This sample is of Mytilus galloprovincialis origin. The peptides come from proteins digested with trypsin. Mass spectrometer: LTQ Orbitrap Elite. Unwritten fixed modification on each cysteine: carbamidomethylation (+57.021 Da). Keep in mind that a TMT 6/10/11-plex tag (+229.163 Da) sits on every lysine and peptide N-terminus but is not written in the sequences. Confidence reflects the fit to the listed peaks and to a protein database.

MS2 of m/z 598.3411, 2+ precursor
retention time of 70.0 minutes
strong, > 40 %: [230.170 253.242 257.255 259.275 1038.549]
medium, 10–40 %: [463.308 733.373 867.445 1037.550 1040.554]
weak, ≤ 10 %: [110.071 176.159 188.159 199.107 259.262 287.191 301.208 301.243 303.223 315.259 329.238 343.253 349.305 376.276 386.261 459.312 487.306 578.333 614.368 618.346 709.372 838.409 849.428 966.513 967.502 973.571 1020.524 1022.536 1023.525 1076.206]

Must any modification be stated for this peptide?
Negative.

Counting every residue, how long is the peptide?
Residue count: 7.

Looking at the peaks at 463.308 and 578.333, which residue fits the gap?
It works out to 115.025, which fits aspartate (D) (residue mass 115.027).

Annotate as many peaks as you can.
m/z 376.28: y1 +K
m/z 463.31: y2 +S
m/z 578.33: y3 +D
m/z 709.37: y4 +M
m/z 867.45: y6 +GT
m/z 329.24: b1 +V
m/z 386.26: b2 +G
m/z 487.31: b3 +T
m/z 618.35: b4 +M
m/z 733.37: b5 +D
m/z 849.43: y6-H2O
m/z 301.24: a1
m/z 459.31: a3
m/z 230.17: tag ion

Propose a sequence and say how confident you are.
VGTMDSK (0.99)